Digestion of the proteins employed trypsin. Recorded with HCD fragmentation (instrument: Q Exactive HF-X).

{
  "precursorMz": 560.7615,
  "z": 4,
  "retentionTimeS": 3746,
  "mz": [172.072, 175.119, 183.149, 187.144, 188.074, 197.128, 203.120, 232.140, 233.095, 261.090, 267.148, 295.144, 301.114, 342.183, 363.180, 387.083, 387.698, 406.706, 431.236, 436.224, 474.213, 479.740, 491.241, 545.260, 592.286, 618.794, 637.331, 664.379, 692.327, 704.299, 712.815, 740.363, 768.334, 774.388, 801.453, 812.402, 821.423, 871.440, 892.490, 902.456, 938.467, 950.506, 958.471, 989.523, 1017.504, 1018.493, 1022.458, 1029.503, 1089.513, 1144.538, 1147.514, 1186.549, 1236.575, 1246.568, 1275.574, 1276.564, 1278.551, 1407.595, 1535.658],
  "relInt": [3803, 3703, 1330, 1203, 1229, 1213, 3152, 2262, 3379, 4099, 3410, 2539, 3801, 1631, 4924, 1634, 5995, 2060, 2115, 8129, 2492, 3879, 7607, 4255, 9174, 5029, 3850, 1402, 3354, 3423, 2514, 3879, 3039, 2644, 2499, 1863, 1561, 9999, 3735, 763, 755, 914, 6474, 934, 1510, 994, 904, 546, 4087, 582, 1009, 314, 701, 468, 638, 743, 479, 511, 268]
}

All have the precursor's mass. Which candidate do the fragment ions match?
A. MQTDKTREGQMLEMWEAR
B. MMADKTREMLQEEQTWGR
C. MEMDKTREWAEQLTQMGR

Candidate C. How many b and y ions match? 2 for A, 2 for B and 11 for C.

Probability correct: 0.99
Fragment matches:
175.119: y1
232.140: y2
363.180: y3
491.241: y4
592.286: y5
261.090: b2
1278.551: b10
1407.595: b11
704.299: b11(2+)
1535.658: b12
768.334: b12(2+)
474.213: y4-NH3
233.095: a2